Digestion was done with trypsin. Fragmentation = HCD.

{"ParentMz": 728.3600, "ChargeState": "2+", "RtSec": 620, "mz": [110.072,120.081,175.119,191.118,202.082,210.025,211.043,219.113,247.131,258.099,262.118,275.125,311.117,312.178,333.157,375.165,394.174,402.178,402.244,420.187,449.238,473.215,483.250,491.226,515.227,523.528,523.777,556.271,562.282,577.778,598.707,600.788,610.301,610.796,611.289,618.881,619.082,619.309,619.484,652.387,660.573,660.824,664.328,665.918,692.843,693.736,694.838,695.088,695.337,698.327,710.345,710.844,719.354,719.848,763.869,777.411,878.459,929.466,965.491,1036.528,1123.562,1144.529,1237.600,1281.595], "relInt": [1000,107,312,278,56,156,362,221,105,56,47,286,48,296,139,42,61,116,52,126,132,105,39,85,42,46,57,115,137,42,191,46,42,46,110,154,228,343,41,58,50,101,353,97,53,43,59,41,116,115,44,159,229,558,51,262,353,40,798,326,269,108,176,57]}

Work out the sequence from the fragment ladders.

The precursor, m/z 728.3600 with charge state 2+, has neutral mass 1454.705 Da.

y-ion series, C-terminus onward, starting at 19.018 (water plus a proton):
y1 175.119: +156.101 = R
y2 312.178: +137.059 = H
y3 449.238: +137.060 = H
y5 664.328: +215.090 = a gap that could be N + T, or Q + S
y6 777.411: +113.083 = L/I
y7 878.459: +101.048 = T
y8 965.491: +87.032 = S
y9 1036.528: +71.037 = A
y10 1123.562: +87.034 = S
y11 1237.600: +114.038 = N
Gap from the last y ion to MH+: 218.11 = a gap that could be A + F

b ions read from the N-terminal end; the starting point is a proton (1.007):
b2 219.113: +218.106 = a gap that could be A + F
b3 333.157: +114.044 = N
b4 420.187: +87.030 = S
b5 491.226: +71.039 = A
b? 1144.529: +653.303 = unidentified residues
b? 1281.595: +137.066 = H
Step from the last b ion to MH+ less water: 156.11 = R

Partial sequence: {218.106}NSASTL{215.090}HHR. L is written for L/I.

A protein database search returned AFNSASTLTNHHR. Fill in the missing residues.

AF weighs 218.106, for the gap of 218.106.
TN weighs 215.091, for the gap of 215.090.
Calculated mass 1454.701 Da; observed 1454.705 Da.

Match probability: 99%
Peak labels: 175.119 (y1 +R), 312.178 (y2 +H), 449.238 (y3 +H), 664.328 (y5 +TN), 777.411 (y6 +L), 878.459 (y7 +T), 965.491 (y8 +S), 483.250 (y8++), 1036.528 (y9 +A), 1123.562 (y10 +S), 562.282 (y10++), 1237.600 (y11 +N), 619.309 (y11++), 692.843 (y12++ +F), 219.113 (b2 +AF), 333.157 (b3 +N), 420.187 (b4 +S), 491.226 (b5 +A), 1144.529 (b11), 1281.595 (b12 +H), 610.301 (y11-H2O++), 610.796 (y11-NH3++), 402.178 (b4-H2O), 473.215 (b5-H2O), 191.118 (a2), 719.354 (prec-H2O++), 719.848 (prec-NH3++), 202.082 (internal-NS), 247.131 (internal-HH-CO), 262.118 (internal-FN), 275.125 (internal-HH), 110.072 (immonium H), 120.081 (immonium F)